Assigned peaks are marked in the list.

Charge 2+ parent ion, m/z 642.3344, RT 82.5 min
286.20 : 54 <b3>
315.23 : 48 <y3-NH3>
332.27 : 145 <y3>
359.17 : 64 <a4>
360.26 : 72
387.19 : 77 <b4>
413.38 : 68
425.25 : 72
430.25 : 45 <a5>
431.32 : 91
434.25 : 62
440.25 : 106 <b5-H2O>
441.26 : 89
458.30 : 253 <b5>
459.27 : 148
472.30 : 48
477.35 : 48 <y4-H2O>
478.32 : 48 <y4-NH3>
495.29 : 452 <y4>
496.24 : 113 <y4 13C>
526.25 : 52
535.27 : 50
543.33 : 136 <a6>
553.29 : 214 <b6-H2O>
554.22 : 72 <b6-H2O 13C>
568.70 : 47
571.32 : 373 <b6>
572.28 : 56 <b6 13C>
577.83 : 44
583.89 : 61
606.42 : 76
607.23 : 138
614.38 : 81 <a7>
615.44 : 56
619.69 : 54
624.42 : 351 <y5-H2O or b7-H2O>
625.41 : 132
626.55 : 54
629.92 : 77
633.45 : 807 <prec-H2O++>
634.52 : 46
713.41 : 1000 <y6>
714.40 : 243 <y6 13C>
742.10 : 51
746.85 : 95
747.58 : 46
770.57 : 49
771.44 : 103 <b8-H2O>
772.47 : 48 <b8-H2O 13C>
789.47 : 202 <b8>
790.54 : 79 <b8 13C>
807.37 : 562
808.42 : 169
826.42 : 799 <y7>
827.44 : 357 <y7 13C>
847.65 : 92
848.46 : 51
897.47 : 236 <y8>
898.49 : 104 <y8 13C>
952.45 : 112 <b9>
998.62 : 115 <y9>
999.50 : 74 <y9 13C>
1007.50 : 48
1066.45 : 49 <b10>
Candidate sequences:
  VGETALAFYNAK, probability 0.99
Modifications: none; Elemental formula: C59H90N14O18; Calculated mass: 1282.6558 Da; Mass error: -1.2 ppm; Observed mass: 1282.654 Da; Order not shown by the fragments: V1-E3, A7-F8, A11-K12

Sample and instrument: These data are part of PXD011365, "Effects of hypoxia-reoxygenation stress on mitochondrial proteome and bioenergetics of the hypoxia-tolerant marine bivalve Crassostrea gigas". Sampled organism(s): Magallana gigas. Experimental condition: material: gill mitochondria; extract: phosphoprotein-enriched mitochondrial proteins. Proteolysis: trypsin. Frag. method: CID. Expect fragment mass errors of up to 0.5 m/z.